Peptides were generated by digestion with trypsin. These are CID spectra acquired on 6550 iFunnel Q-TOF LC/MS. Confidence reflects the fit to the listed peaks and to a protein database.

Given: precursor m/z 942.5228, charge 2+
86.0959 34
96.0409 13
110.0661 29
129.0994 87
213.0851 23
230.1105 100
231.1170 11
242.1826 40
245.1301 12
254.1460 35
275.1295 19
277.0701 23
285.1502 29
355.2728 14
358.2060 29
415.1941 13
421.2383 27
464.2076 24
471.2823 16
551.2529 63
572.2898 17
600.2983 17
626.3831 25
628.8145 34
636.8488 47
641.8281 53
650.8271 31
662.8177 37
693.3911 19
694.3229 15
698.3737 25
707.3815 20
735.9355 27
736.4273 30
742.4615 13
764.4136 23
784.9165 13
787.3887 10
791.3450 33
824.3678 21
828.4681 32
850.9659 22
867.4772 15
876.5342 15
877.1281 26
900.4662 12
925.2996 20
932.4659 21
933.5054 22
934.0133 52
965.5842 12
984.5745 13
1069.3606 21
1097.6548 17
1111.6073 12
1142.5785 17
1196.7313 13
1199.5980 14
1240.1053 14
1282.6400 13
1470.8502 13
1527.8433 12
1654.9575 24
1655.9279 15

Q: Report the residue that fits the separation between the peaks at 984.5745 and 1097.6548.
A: Gap: 113.0803 | Match: leucine or isoleucine (L/I) | Residue mass: 113.0841

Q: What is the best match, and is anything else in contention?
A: ALNDHHVLLEGTLLKPN (confident)

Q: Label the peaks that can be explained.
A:
86.0959 imm L/I
213.0851 y2-NH3
230.1105 y2
355.2728 internal LLK
358.2060 y3
551.2529 b5
641.8281 b12-H2O^2
650.8271 b12^2
698.3737 b13-H2O^2
707.3815 b13^2
735.9355 y13^2
784.9165 y14-NH3^2
787.3887 b7
867.4772 b16-H2O^2
900.4662 b8
933.5054 parent-H2O^2
934.0133 parent-NH3^2
984.5745 y9
1097.6548 y10
1142.5785 b10
1196.7313 y11
1199.5980 b11
1282.6400 b12-H2O
1470.8502 y13
1654.9575 b15

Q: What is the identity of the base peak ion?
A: m/z 230.1105 is identified as y2, representing the last 2 residues (PN), charge 1+.